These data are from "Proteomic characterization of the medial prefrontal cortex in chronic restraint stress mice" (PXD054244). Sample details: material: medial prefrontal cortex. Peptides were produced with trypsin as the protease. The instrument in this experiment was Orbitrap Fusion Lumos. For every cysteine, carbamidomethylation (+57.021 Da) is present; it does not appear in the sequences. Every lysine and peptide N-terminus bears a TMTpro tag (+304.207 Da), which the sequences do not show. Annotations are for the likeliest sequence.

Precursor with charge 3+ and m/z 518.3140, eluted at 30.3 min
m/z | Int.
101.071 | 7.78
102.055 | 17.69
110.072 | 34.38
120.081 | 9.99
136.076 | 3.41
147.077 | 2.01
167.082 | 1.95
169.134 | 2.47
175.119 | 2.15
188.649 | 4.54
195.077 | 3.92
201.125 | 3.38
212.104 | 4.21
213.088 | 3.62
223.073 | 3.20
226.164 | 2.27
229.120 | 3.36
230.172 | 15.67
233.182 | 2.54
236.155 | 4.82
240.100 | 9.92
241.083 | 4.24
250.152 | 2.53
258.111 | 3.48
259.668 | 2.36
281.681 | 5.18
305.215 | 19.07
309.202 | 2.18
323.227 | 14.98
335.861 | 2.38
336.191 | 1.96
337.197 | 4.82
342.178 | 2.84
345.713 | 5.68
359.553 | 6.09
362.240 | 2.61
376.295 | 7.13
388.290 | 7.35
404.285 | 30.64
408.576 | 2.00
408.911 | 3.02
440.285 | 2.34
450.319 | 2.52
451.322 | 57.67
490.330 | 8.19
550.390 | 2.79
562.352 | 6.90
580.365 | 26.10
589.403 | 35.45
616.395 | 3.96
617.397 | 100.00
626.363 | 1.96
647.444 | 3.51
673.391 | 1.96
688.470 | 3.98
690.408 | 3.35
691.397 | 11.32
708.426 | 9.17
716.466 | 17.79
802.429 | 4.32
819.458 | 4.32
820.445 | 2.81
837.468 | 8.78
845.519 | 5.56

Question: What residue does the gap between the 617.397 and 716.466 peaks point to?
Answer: The gap comes to 99.069. The residue that fits is valine (V), residue mass 99.068.

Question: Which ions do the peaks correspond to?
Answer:
451.322: y_1 +K
226.164: y_1^2+
580.365: y_2 +E
708.426: y_3 +Q
837.468: y_4 +E
404.285: b_1 +V
617.397: b_3 +NV
716.466: b_4 +V
562.352: y_2-H2O
281.681: y_2-H2O^2+
690.408: y_3-H2O
691.397: y_3-NH3
345.713: y_3-H2O^2+
819.458: y_4-H2O
820.445: y_4-NH3
490.330: a_2
589.403: a_3
688.470: a_4
201.125: internal VE-CO
229.120: internal VE
240.100: internal EQ-H2O
258.111: internal EQ
101.071: Imm-Q
102.055: Imm-E
305.215: whole tag

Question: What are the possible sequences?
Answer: VNVVEQEK
Estimated probability: 99%

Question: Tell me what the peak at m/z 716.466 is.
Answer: Peak m/z 716.466 -> b_4: the first 4 residues (VNVV), charge 1+.

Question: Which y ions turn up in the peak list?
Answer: y1, y2, y3 and y4.

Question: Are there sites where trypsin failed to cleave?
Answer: Zero.